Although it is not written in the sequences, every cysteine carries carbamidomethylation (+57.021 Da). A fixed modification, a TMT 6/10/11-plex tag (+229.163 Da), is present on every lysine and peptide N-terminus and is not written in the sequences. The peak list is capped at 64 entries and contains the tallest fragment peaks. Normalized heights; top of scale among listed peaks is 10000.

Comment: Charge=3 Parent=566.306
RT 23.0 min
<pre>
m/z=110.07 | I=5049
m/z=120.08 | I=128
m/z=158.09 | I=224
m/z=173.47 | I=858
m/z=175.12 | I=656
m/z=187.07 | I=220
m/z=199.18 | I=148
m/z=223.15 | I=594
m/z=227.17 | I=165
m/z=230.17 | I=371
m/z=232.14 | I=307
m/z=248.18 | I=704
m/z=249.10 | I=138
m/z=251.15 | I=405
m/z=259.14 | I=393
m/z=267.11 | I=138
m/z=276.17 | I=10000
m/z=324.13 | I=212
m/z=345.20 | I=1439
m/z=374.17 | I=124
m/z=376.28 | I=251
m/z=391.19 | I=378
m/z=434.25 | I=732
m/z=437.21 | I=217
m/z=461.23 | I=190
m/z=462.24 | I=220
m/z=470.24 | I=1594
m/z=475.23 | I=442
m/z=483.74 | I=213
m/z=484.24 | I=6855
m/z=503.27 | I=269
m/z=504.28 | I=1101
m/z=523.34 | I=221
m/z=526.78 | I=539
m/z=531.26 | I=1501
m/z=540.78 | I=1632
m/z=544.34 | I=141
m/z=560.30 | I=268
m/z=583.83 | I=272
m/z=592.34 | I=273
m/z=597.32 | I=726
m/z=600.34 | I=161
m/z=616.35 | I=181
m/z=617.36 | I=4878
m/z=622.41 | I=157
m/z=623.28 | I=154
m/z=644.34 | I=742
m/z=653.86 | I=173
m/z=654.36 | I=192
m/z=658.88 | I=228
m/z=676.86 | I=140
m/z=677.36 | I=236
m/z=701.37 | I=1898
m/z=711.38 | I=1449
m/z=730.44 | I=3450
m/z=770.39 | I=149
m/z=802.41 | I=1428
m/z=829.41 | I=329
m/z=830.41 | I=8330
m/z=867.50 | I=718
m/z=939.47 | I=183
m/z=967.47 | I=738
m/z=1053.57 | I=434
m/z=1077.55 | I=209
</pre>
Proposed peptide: N[+0.9840]GELGEHILLDTR [99%]
Elemental formula: C70[13C]4H122N19[15N]O25 | Share of listed intensity explained: 89% | From protein: Adenylyltransferase and sulfurtransferase uba4 (uba4, G0SC54) | Location: 331-343 | Order taken from the database: G2-E3
Interpreted peaks:
<pre>
m/z=110.07 | I=5049 | ion=imm(H)
m/z=120.08 | I=128 | ion=?
m/z=158.09 | I=224 | ion=y1-NH3
m/z=173.47 | I=858 | ion=?
m/z=175.12 | I=656 | ion=y1
m/z=187.07 | I=220 | ion=int. GE
m/z=199.18 | I=148 | ion=int. IL-CO
m/z=223.15 | I=594 | ion=int. HI-CO
m/z=227.17 | I=165 | ion=int. IL
m/z=230.17 | I=371 | ion=cleaved tag
m/z=232.14 | I=307 | ion=?
m/z=248.18 | I=704 | ion=?
m/z=249.10 | I=138 | ion=int. EH-H2O
m/z=251.15 | I=405 | ion=int. HI
m/z=259.14 | I=393 | ion=y2-NH3
m/z=267.11 | I=138 | ion=int. EH
m/z=276.17 | I=10000 | ion=y2
m/z=324.13 | I=212 | ion=int. GEH
m/z=345.20 | I=1439 | ion=b1
m/z=374.17 | I=124 | ion=y3-NH3
m/z=376.28 | I=251 | ion=?
m/z=391.19 | I=378 | ion=y3
m/z=434.25 | I=732 | ion=y7++
m/z=437.21 | I=217 | ion=int. LGEH
m/z=461.23 | I=190 | ion=?
m/z=462.24 | I=220 | ion=?
m/z=470.24 | I=1594 | ion=?
m/z=475.23 | I=442 | ion=b7-H2O++
m/z=483.74 | I=213 | ion=?
m/z=484.24 | I=6855 | ion=b7++
m/z=503.27 | I=269 | ion=a3
m/z=504.28 | I=1101 | ion=y4
m/z=523.34 | I=221 | ion=?
m/z=526.78 | I=539 | ion=?
m/z=531.26 | I=1501 | ion=b3
m/z=540.78 | I=1632 | ion=b8++
m/z=544.34 | I=141 | ion=?
m/z=560.30 | I=268 | ion=p-H2O+++
m/z=583.83 | I=272 | ion=y10++
m/z=592.34 | I=273 | ion=?
m/z=597.32 | I=726 | ion=b9++
m/z=600.34 | I=161 | ion=y5-NH3
m/z=616.35 | I=181 | ion=a4
m/z=617.36 | I=4878 | ion=y5
m/z=622.41 | I=157 | ion=?
m/z=623.28 | I=154 | ion=?
m/z=644.34 | I=742 | ion=b4
m/z=653.86 | I=173 | ion=b10++
m/z=654.36 | I=192 | ion=b10++ iso1
m/z=658.88 | I=228 | ion=?
m/z=676.86 | I=140 | ion=y12++
m/z=677.36 | I=236 | ion=?
m/z=701.37 | I=1898 | ion=b5
m/z=711.38 | I=1449 | ion=b11++
m/z=730.44 | I=3450 | ion=y6
m/z=770.39 | I=149 | ion=?
m/z=802.41 | I=1428 | ion=a6
m/z=829.41 | I=329 | ion=?
m/z=830.41 | I=8330 | ion=b6
m/z=867.50 | I=718 | ion=y7
m/z=939.47 | I=183 | ion=a7
m/z=967.47 | I=738 | ion=b7
m/z=1053.57 | I=434 | ion=y9
m/z=1077.55 | I=209 | ion=?
</pre>

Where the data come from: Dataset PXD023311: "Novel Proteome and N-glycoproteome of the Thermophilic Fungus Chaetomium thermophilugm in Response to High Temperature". The sample was taken from Thermochaetoides thermophila. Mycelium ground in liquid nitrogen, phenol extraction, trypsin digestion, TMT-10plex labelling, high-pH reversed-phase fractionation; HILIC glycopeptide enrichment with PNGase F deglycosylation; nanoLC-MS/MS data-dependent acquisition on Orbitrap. Sample conditions: strain: CGMCC 3.17990; material: mycelium; medium: CCM medium; time: 3 days growth; temperature: 30, 50 and 55 °C mixed in one TMT set; fraction: 3. Protein digestion was performed with trypsin. MS instrument: Q Exactive Plus | fragmentation: HCD.